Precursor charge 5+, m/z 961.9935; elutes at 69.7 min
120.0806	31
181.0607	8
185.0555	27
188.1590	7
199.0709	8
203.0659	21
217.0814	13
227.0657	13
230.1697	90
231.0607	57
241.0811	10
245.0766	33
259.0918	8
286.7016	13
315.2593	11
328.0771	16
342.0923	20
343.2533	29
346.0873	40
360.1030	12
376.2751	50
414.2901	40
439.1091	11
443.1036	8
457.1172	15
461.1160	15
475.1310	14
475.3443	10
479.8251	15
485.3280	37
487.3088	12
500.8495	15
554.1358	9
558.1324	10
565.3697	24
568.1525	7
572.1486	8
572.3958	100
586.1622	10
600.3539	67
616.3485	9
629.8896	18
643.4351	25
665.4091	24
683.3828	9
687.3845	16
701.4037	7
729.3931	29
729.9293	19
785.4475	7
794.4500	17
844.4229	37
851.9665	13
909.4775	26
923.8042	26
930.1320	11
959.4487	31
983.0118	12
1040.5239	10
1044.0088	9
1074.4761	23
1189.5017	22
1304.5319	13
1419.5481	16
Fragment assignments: 120.0806 Imm-F, 203.0659 internal-DD-28, 217.0814 internal-DE-28, 227.0657 internal-DE-18, 230.1697 whole tag, 231.0607 internal-DD, 241.0811 internal-EE-18, 245.0766 internal-DE, 259.0918 internal-EE, 286.7016 y3^2, 315.2593 a1, 342.0923 internal-DED-18, 343.2533 b1, 346.0873 internal-DDD, 360.1030 internal-DED, 376.2751 y1, 414.2901 b2, 461.1160 internal-DDDD, 475.1310 internal-DEDD, 475.3443 y2, 485.3280 b3, 487.3088 internal-EK[TMT6plex], 500.8495 y5^2, 565.3697 y6^2, 572.3958 y3, 600.3539 b4, 616.3485 internal-EEK[TMT6plex], 629.8896 y7^2, 643.4351 y4, 665.4091 y8^2, 687.3845 internal-AEEK[TMT6plex], 701.4037 a5, 729.3931 b5, 729.9293 y9^2, 785.4475 y10-18^2, 794.4500 y10^2, 844.4229 b6, 851.9665 y11^2, 909.4775 y12^2, 959.4487 b7, 983.0118 y13^2, 1040.5239 y14^2, 1074.4761 b8, 1189.5017 b9, 1304.5319 b10, 1419.5481 b11
Proposed sequence: [TMT6plex]-LAADEDDDDDDEEDDDEDDDDDDFDDEEAEEK[TMT6plex]APVK[TMT6plex] [very high]
Monoisotopic mass: 4804.9371 Da | Mass error: -1.2 ppm | Bonds covered: 25 of 35 | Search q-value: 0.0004 | Protein's organism: Homo sapiens

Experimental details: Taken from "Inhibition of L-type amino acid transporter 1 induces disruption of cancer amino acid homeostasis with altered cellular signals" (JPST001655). Sample organism: Homo sapiens. Conditions of this sample: material: biliary tract cancer cells; strain: KKU-055; time: 30 min; extract: Fe(III)-IMAC phosphopeptide enrichment. Peptides were generated by digestion with trypsin. Mass spectrometer used: Q Exactive.